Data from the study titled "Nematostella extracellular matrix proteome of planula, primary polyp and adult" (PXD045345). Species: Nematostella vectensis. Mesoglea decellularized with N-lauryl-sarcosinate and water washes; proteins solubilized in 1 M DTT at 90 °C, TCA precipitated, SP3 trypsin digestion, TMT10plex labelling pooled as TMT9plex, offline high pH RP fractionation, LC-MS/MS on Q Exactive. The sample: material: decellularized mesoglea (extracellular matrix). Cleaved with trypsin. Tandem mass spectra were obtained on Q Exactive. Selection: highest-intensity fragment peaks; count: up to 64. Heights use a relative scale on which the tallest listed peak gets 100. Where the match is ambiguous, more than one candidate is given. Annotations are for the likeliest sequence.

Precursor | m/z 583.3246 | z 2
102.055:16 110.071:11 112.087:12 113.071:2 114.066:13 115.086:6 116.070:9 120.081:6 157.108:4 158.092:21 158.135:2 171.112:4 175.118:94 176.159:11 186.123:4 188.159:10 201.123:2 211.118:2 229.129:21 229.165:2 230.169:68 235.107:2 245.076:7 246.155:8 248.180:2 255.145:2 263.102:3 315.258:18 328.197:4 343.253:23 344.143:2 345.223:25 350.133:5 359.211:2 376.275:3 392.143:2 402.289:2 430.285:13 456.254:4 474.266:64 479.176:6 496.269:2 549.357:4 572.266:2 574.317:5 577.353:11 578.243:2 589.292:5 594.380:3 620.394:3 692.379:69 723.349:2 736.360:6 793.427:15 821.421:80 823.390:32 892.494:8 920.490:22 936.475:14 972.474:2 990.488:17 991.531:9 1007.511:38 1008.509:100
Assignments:
- immonium E, 102.055
- immonium R-NH3, 112.087
- immonium F, 120.081
- y1-H2O+, 157.108
- y1-NH3+, 158.092
- internal VA, 171.112
- y1+, 175.118
- y2-NH3+, 229.129
- whole tag, 230.169
- internal SF, 235.107
- internal DE, 245.076
- y2+, 246.155
- internal FD, 263.102
- a1+, 315.258
- y3-NH3+, 328.197
- b1+, 343.253
- internal DEV, 344.143
- y3+, 345.223
- internal SFD, 350.133
- internal FDE, 392.143
- a2+, 402.289
- b2+, 430.285
- y4-H2O+, 456.254
- y4+, 474.266
- internal SFDE, 479.176
- a3+, 549.357
- y5-NH3+, 572.266
- p-H2O++, 574.317
- b3+, 577.353
- y5+, 589.292
- b4+, 692.379
- y6+, 736.360
- a5+, 793.427
- b5+, 821.421
- y7+, 823.390
- a6+, 892.494
- b6+, 920.490
- b7+, 991.531
Sequences that fit: {"(+229.16)-LSFDEVAR": "99%"}
Formula: C49[13C]4H85N12[15N]O16 | Mass error: +0.4 ppm | Intensity explained: 73% | Cleavages seen: 7 of 7 | Observed mass: 1164.635 Da | Residues the ladder does not order: none